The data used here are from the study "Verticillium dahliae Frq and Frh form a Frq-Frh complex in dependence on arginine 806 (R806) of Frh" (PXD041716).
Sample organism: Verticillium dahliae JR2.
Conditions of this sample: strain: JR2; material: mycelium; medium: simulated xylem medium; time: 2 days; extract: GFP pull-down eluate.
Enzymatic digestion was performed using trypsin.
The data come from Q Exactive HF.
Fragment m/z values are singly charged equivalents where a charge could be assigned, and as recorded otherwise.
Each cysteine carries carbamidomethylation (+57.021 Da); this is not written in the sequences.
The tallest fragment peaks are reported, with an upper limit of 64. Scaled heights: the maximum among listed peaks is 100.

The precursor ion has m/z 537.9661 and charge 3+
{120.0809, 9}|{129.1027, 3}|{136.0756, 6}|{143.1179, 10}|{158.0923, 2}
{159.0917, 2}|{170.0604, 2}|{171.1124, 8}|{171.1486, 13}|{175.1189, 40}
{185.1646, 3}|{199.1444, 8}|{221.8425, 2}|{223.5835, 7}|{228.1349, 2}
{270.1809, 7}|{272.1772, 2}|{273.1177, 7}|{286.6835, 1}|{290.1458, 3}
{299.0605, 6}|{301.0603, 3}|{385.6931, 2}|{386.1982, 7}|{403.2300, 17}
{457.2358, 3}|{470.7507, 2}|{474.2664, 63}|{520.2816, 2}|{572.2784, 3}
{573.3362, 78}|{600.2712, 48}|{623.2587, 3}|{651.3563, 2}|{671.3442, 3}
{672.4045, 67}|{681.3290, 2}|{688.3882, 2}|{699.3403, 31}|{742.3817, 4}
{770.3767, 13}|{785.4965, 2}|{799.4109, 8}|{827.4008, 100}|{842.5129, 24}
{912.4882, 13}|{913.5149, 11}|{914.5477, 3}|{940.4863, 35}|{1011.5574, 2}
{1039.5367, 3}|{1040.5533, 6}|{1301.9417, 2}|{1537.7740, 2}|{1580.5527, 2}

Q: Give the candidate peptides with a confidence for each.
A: RAEGGEVAGIVVALDR
Estimated confidence: 0.99

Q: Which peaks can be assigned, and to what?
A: 175.1189 -> y1; 290.1458 -> y2; 403.2300 -> y3; 474.2664 -> y4; 573.3362 -> y5; 672.4045 -> y6; 785.4965 -> y7; 842.5129 -> y8; 600.2712 -> b6; 699.3403 -> b7; 770.3767 -> b8; 385.6931 -> b8^2+; 827.4008 -> b9; 940.4863 -> b10; 470.7507 -> b10^2+; 520.2816 -> b11^2+; 158.0923 -> y1-NH3; 273.1177 -> y2-NH3; 457.2358 -> y4-NH3; 681.3290 -> b7-H2O; 572.2784 -> a6; 671.3442 -> a7; 742.3817 -> a8; 799.4109 -> a9; 912.4882 -> a10; 143.1179 -> VA-CO internal; 171.1124 -> VA internal; 171.1486 -> VV-CO internal; 199.1444 -> VV internal; 228.1349 -> VAG internal; 270.1809 -> GIV internal